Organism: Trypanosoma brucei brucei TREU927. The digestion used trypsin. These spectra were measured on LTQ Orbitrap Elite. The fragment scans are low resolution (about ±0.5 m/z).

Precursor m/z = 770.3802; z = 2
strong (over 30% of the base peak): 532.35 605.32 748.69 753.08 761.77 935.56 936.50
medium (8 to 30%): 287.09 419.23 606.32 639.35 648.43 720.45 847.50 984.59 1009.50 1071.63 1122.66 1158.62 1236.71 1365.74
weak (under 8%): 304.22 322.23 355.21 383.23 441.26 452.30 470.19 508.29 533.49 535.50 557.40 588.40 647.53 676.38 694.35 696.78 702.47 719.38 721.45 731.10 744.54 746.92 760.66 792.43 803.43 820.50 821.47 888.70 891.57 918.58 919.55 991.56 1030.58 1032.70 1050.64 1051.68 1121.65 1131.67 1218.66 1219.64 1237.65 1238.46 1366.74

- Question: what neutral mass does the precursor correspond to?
  Mass (neutral) 1538.746 Da, computed as (m/z − 1.00728) × 2.

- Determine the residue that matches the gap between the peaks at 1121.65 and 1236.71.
  Gap 115.06: aspartate (D), residue mass 115.03.

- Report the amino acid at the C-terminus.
  That is arginine (R).

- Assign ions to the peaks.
  720.45 [y(6)] | 935.56 [y(8)] | 1050.64 [y(9)] | 1121.65 [y(10)] | 1236.71 [y(11)] | 304.22 [b(2)] | 419.23 [b(3)] | 605.32 [b(5)] | 719.38 [b(6)] | 820.50 [b(7)] | 1030.58 [b(9)] | 1131.67 [b(10)] | 1365.74 [b(12)] | 918.58 [y(8)-NH3] | 1218.66 [y(11)-H2O] | 287.09 [b(2)-NH3] | 588.40 [b(5)-NH3] | 792.43 [a(7)] | 761.77 [parent-H2O^2] | 606.32 [b(5) isotope] | 721.45 [y(6) isotope] | 936.50 [y(8) isotope] | 1237.65 [y(11) isotope] | 1366.74 [b(12) isotope]

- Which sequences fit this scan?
  FRDADNTPLTYAR 99%

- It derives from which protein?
  Uncharacterized protein (Tb10.70.4850, Q38BW5), residues 51 to 63.

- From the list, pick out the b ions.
  b2, b3, b5, b6, b7, b9, b10 and b12.